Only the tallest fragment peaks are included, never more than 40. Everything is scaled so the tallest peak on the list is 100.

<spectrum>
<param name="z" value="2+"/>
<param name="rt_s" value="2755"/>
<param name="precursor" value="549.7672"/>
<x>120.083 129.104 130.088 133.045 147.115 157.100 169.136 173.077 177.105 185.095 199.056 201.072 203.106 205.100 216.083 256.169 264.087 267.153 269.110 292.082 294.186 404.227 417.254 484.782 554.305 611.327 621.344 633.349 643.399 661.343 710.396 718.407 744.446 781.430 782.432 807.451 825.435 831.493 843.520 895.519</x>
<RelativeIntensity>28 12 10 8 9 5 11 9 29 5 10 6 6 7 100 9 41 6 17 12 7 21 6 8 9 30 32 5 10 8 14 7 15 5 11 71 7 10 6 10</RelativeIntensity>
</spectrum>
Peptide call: C[Carbamidomethyl]MPVGPYFK [99%]
PTMs: carbamidomethylation on C1; Chemical formula: C51H75N11O12S2; Precursor error: +14.6 ppm; Backbone bonds with an ion: 6 of 8; Protein match: Branched-chain-amino-acid aminotransferase (ilvE, A0A1D2K8Z0); Protein positions: 151-159; Protein's organism: Brochothrix thermosphacta; Neutral mass: 1097.520 Da; Stretches of unproven order: C1-M2, P6-Y7
Identified fragments: 807.451 y7, 264.087 a2, 611.327 y5, 120.083 imm F, 404.227 y7^2, 710.396 y6, 129.104 y1-H2O, 292.082 b2, 130.088 y1-NH3, 147.115 y1, 554.305 y4, 661.343 internal PVGPYF, 133.045 a1, 294.186 y2, 157.100 internal VG

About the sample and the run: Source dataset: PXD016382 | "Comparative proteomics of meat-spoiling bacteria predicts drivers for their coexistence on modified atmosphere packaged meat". Conditions of this sample: material: bacterial cells; medium: meat simulation medium; time: exponential growth phase. The protease here was trypsin. Instrument and fragmentation method: Q Exactive HF-X, HCD.